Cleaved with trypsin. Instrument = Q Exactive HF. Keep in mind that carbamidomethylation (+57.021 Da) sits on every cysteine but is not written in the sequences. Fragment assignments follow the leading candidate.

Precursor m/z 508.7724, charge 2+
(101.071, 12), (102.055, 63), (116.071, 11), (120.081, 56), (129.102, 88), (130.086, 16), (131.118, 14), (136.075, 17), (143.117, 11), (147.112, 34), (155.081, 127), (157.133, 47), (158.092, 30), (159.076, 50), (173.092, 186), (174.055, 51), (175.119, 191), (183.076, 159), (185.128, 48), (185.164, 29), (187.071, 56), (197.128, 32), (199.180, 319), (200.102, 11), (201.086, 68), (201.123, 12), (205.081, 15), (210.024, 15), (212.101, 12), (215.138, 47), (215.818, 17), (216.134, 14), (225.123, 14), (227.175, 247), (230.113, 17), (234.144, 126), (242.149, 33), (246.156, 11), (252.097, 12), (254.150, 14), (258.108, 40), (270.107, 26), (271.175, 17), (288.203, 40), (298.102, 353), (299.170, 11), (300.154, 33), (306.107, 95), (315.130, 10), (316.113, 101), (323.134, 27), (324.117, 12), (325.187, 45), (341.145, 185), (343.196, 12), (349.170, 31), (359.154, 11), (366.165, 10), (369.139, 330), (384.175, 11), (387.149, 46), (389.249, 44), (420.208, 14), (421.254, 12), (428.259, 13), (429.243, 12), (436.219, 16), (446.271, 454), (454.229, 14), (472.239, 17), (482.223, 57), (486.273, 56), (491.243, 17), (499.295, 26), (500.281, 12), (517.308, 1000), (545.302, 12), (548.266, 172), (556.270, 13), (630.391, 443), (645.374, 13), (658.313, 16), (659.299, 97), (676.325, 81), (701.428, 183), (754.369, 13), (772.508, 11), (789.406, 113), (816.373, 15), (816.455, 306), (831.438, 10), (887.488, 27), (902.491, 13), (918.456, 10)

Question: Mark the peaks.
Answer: y1 (175.119), y2 (288.203), y3 (389.249), y4 (446.271), y5 (517.308), y6 (630.391), y7 (701.428), y8 (816.455), y9 (887.488), b2 (201.086), b3 (316.113), b4 (387.149), y1-17 (158.092), y2-17 (271.175), y4-18 (428.259), y4-17 (429.243), y5-18 (499.295), y5-17 (500.281), b2-18 (183.076), b3-18 (298.102), b4-18 (369.139), b5-18 (482.223), a1 (102.055), a2 (173.092), a4 (359.154), int AL-28 (157.133), int GT (159.076), int AL (185.128), int AD (187.071), int TI-18 (197.128), int AGT-18 (212.101), int TI (215.138), int AGT (230.113), int LAG (242.149), int ADA (258.108), int DAL (300.154), int LAGT (343.196)

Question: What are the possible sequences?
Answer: EADALAGTIR (prob. 99%)